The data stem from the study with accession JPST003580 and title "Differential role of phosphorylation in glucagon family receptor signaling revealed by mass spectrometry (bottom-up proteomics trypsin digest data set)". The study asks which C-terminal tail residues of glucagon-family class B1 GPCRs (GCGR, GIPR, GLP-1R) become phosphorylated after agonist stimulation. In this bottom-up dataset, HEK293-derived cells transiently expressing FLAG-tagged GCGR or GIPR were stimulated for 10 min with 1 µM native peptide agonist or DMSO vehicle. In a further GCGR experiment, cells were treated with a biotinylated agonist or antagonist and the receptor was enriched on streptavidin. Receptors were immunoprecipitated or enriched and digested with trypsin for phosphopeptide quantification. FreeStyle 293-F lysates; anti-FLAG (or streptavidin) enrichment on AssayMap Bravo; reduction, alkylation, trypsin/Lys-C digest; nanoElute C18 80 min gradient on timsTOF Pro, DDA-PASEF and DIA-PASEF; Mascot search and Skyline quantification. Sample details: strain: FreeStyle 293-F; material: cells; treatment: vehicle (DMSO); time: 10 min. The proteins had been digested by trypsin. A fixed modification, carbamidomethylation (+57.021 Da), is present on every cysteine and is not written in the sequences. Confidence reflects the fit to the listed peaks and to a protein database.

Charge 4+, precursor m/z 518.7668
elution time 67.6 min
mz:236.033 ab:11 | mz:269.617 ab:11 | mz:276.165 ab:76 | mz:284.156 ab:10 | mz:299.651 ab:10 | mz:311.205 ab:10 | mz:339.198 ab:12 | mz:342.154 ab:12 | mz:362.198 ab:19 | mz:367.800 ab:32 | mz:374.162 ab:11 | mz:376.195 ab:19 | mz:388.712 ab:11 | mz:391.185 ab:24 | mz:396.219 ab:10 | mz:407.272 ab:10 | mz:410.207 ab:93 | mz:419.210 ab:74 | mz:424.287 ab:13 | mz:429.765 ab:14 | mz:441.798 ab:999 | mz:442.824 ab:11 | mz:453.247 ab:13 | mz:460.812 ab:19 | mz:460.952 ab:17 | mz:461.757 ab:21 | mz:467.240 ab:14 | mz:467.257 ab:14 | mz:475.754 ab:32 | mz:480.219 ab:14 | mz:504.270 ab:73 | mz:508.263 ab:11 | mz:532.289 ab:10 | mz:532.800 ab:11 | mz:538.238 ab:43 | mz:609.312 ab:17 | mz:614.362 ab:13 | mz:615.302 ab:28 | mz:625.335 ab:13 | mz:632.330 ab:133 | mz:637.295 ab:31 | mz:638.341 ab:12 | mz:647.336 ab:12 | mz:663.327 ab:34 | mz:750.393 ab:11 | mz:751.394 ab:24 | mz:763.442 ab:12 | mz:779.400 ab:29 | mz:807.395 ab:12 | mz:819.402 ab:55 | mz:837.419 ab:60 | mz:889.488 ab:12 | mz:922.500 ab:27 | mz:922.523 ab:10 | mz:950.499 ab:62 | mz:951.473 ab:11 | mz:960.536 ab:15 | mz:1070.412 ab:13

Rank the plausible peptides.
HREDVLSLLETFQLDTR
ID confidence: 99%

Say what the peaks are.
276.165 = y2 | 391.185 = y3 | 504.270 = y4 | 632.330 = y5 | 779.400 = y6 | 538.238 = b4 | 269.617 = b4^2 | 637.295 = b5 | 750.393 = b6 | 837.419 = b7 | 419.210 = b7^2 | 950.499 = b8 | 475.754 = b8^2 | 532.289 = b9^2 | 647.336 = b11^2 | 374.162 = y3-NH3 | 615.302 = y5-NH3 | 819.402 = b7-H2O | 410.207 = b7-H2O^2 | 467.240 = b8-NH3^2 | 638.341 = b11-H2O^2 | 922.500 = a8

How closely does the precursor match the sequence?
We calculate m/z 518.7747, so the error is -15.3 ppm.